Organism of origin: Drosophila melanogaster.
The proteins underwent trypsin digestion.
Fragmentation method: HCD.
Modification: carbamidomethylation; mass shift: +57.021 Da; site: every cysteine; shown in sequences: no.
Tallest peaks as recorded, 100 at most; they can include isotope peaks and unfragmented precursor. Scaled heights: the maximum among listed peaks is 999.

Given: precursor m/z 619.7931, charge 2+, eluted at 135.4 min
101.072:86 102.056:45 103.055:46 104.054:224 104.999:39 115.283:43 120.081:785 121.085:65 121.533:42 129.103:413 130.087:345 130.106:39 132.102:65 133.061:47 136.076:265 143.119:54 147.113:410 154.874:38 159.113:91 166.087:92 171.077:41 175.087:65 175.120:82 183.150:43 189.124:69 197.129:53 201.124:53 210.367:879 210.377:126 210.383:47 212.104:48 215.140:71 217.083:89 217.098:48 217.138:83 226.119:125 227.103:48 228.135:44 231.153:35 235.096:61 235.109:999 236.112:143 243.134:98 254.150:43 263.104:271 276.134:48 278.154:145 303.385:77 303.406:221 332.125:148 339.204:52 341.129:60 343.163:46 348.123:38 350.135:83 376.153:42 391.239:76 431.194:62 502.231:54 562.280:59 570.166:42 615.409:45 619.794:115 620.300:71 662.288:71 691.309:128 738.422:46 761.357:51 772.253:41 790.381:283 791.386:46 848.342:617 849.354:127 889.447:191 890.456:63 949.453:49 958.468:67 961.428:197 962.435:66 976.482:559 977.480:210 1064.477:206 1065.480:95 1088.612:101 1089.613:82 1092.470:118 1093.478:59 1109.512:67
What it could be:
#1 DFSVVYDLMK with a sodium ion in place of a proton (+21.982 Da); the site is not settled	90%
Observed mass: 1237.572 Da
Peak annotations: 104.054 is immonium M; 120.081 is immonium F; 121.085 is immonium F M+1; 129.103 is y1-H2O+; 130.087 is y1-NH3+; 130.106 is y1-H2O+ M+1; 136.076 is immonium Y; 147.113 is y1+; 235.109 is a2+; 236.112 is a2+ M+1; 263.104 is b2+; 278.154 is y2+; 332.125 is b3-H2O+; 350.135 is b3+; 391.239 is y3+; 431.194 is b4-H2O+; 562.280 is y9++; 619.794 is precursor++; 620.300 is precursor++ M+1; 691.309 is y5+; 790.381 is y6+; 791.386 is y6+ M+1; 848.342 is b7+; 889.447 is y7+; 890.456 is y7+ M+1; 958.468 is y8-H2O+; 961.428 is b8+; 962.435 is b8+ M+1; 976.482 is y8+; 977.480 is y8+ M+1; 1064.477 is a9+; 1065.480 is a9+ M+1; 1092.470 is b9+; 1093.478 is b9+ M+1